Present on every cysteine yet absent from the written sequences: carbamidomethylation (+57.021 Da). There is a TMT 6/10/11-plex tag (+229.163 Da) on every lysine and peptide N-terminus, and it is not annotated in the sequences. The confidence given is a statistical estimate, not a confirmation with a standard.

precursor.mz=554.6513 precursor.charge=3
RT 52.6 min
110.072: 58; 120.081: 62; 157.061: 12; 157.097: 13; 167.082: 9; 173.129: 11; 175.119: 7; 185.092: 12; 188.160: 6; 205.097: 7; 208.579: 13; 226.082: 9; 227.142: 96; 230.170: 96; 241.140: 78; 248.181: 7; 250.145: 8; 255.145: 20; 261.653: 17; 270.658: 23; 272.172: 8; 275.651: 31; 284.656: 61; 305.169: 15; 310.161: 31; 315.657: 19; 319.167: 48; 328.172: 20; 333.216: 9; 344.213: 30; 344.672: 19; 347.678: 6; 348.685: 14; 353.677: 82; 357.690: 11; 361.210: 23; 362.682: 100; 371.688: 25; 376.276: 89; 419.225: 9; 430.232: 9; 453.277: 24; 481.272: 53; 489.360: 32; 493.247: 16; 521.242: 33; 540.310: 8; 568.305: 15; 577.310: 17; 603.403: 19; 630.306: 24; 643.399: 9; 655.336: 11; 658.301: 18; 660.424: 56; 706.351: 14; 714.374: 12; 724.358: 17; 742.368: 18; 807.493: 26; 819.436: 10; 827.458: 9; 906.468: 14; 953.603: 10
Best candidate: GGHSSSLFGNIK (secure)
Modified residues: only the fixed ones
Matched intensity: 60%
Species: Homo sapiens
Neutral mass: 1660.932 Da
Fragment ions: imm(H) 110.07, imm(F) 120.08, int. FG 205.10, whole tag 230.17, b(3)^2 241.14, b(4)-H2O^2 275.65, b(4)^2 284.66, b(5)-H2O^2 319.17, b(5)^2 328.17, b(2) 344.21, b(6)-H2O^2 362.68, b(6)^2 371.69, y(1) 376.28, b(7)-H2O^2 419.23, a(3) 453.28, b(3) 481.27, y(2) 489.36, a(4) 540.31, b(4) 568.31, y(3) 603.40, y(4)-NH3 643.40, b(5) 655.34, y(4) 660.42, a(6) 714.37, b(6)-H2O 724.36, b(6) 742.37, y(5) 807.49

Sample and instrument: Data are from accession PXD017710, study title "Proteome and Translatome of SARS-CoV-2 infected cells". Species sampled: Homo sapiens. Digestion enzyme: trypsin. Run on Q Exactive HF, fragmented with HCD.